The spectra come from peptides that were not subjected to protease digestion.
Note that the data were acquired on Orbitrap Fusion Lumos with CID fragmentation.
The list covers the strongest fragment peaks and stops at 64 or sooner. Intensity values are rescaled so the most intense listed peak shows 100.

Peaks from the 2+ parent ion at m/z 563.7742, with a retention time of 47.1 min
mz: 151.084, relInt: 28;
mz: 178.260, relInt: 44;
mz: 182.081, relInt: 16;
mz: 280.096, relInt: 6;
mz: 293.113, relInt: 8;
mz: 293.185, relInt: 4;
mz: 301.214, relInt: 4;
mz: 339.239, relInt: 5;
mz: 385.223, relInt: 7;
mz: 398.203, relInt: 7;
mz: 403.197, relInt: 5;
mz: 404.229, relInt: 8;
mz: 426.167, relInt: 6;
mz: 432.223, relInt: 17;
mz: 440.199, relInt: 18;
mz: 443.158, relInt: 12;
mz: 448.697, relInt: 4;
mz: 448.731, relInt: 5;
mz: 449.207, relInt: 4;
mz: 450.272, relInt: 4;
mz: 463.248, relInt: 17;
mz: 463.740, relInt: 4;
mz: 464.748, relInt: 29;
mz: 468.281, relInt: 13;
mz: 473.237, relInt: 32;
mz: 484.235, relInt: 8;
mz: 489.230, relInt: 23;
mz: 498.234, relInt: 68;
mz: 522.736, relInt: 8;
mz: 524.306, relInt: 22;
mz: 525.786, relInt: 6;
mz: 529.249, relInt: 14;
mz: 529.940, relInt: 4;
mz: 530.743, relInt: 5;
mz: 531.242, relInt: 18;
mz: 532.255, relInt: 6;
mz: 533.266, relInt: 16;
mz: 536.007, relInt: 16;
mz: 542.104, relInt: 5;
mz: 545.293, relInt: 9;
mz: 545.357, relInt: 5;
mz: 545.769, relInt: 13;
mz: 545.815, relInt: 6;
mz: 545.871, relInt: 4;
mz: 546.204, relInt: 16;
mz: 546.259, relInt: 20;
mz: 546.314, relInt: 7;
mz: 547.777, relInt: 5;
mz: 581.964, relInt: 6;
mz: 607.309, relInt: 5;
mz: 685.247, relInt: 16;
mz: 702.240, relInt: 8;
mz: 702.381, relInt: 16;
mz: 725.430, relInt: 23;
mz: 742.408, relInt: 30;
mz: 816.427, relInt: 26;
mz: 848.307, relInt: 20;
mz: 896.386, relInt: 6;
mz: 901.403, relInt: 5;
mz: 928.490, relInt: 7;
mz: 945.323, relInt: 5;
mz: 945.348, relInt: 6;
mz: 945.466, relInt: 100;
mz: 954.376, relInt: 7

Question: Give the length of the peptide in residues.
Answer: Number of residues: 9.

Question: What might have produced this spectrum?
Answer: KPIESFNEY (0.99)

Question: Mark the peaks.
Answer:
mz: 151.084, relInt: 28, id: ?;
mz: 178.260, relInt: 44, id: ?;
mz: 182.081, relInt: 16, id: y(1);
mz: 280.096, relInt: 6, id: ?;
mz: 293.113, relInt: 8, id: y(2)-H2O;
mz: 293.185, relInt: 4, id: ?;
mz: 301.214, relInt: 4, id: ?;
mz: 339.239, relInt: 5, id: b(3);
mz: 385.223, relInt: 7, id: ?;
mz: 398.203, relInt: 7, id: ?;
mz: 403.197, relInt: 5, id: ?;
mz: 404.229, relInt: 8, id: ?;
mz: 426.167, relInt: 6, id: ?;
mz: 432.223, relInt: 17, id: ?;
mz: 440.199, relInt: 18, id: ?;
mz: 443.158, relInt: 12, id: ?;
mz: 448.697, relInt: 4, id: ?;
mz: 448.731, relInt: 5, id: ?;
mz: 449.207, relInt: 4, id: ?;
mz: 450.272, relInt: 4, id: b(4)-H2O;
mz: 463.248, relInt: 17, id: ?;
mz: 463.740, relInt: 4, id: ?;
mz: 464.748, relInt: 29, id: ?;
mz: 468.281, relInt: 13, id: b(4);
mz: 473.237, relInt: 32, id: b(8)(2+);
mz: 484.235, relInt: 8, id: ?;
mz: 489.230, relInt: 23, id: ?;
mz: 498.234, relInt: 68, id: ?;
mz: 522.736, relInt: 8, id: ?;
mz: 524.306, relInt: 22, id: ?;
mz: 525.786, relInt: 6, id: ?;
mz: 529.249, relInt: 14, id: ?;
mz: 529.940, relInt: 4, id: ?;
mz: 530.743, relInt: 5, id: ?;
mz: 531.242, relInt: 18, id: ?;
mz: 532.255, relInt: 6, id: ?;
mz: 533.266, relInt: 16, id: ?;
mz: 536.007, relInt: 16, id: ?;
mz: 542.104, relInt: 5, id: ?;
mz: 545.293, relInt: 9, id: ?;
mz: 545.357, relInt: 5, id: ?;
mz: 545.769, relInt: 13, id: ?;
mz: 545.815, relInt: 6, id: ?;
mz: 545.871, relInt: 4, id: ?;
mz: 546.204, relInt: 16, id: ?;
mz: 546.259, relInt: 20, id: ?;
mz: 546.314, relInt: 7, id: ?;
mz: 547.777, relInt: 5, id: ?;
mz: 581.964, relInt: 6, id: ?;
mz: 607.309, relInt: 5, id: ?;
mz: 685.247, relInt: 16, id: ?;
mz: 702.240, relInt: 8, id: ?;
mz: 702.381, relInt: 16, id: b(6);
mz: 725.430, relInt: 23, id: ?;
mz: 742.408, relInt: 30, id: ?;
mz: 816.427, relInt: 26, id: b(7);
mz: 848.307, relInt: 20, id: ?;
mz: 896.386, relInt: 6, id: ?;
mz: 901.403, relInt: 5, id: ?;
mz: 928.490, relInt: 7, id: ?;
mz: 945.323, relInt: 5, id: ?;
mz: 945.348, relInt: 6, id: ?;
mz: 945.466, relInt: 100, id: b(8);
mz: 954.376, relInt: 7, id: ?
Likely interfering peptide: YFDSGDYNM(ox) [z=2] - y(2) = 280.096 | b(3) = 426.167 | y(3) = 443.158 | b(6) = 685.247 | y(6) = 702.240 | b(7) = 848.307